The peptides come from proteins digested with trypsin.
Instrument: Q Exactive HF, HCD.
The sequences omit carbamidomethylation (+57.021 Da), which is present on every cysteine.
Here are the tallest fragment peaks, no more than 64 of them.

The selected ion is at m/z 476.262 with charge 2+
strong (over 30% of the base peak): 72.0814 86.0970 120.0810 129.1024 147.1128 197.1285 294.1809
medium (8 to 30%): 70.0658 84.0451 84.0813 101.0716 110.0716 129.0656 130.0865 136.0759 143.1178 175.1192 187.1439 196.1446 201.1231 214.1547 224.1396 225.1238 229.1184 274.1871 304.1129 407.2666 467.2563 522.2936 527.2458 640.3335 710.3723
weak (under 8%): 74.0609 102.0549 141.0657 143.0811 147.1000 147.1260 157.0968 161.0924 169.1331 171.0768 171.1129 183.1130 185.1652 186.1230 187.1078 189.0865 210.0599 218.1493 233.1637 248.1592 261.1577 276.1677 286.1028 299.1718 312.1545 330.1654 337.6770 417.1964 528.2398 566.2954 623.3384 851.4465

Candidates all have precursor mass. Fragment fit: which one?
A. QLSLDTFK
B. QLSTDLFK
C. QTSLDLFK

QLSTDLFK, listed as B. Ion types: b and y; matched: 4 for A, 6 for B and 4 for C.

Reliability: 99%
Matched peaks: immonium T 74.06; immonium Q-NH3 84.05; immonium K-NH3 84.08; immonium L/I 86.10; a1 101.07; immonium F 120.08; y1-H2O 129.10; y1-NH3 130.09; y1 147.11; internal ST-CO 161.09; internal ST-H2O 171.08; internal LS-H2O 183.11; internal ST 189.09; internal LS 201.12; a2 214.15; b2-H2O 224.14; b2-NH3 225.12; internal DL 229.12; internal LF-CO 233.16; internal LF 261.16; internal STD-H2O 286.10; y2 294.18; internal STD 304.11; b3-NH3 312.15; internal TDL 330.17; y3 407.27; internal LSTD 417.20; prec-H2O²⁺ 467.26; y4 522.29; b5-H2O 527.25; y5 623.34; b6-H2O 640.33; y6 710.37